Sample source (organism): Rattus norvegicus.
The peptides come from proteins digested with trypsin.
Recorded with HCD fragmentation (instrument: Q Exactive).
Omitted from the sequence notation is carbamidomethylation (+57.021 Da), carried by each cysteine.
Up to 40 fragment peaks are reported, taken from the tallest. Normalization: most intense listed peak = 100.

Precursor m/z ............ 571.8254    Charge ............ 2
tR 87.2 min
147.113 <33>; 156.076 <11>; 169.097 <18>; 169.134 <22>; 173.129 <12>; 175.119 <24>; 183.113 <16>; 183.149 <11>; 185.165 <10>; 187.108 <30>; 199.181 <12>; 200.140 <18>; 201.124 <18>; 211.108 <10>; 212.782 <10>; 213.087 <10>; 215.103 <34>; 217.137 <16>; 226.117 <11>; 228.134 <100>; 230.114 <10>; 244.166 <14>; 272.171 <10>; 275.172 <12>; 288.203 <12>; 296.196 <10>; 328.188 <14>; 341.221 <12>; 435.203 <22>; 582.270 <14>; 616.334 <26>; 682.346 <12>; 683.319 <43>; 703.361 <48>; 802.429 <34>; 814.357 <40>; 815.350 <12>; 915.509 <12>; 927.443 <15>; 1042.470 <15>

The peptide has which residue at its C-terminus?
Lysine, i.e. K.

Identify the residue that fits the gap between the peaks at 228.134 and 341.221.
A residue mass of 113.084, that of leucine or isoleucine (L/I), matches the observed gap of 113.087.

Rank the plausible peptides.
LNIVSPDLSGK
Confidence: 99%

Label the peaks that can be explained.
ion	m/z
y1	147.113
y2-NH3	187.108
a2	200.140
b2-NH3	211.108
b2	228.134
b3	341.221
y6	616.334
y7	703.361
y8	802.429
y9	915.509

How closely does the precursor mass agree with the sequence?
The computed m/z is 571.8244; the error is therefore +1.7 ppm.

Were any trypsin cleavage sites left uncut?
None.

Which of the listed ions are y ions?
y1, y6, y7, y8 and y9.

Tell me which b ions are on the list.
b2 and b3.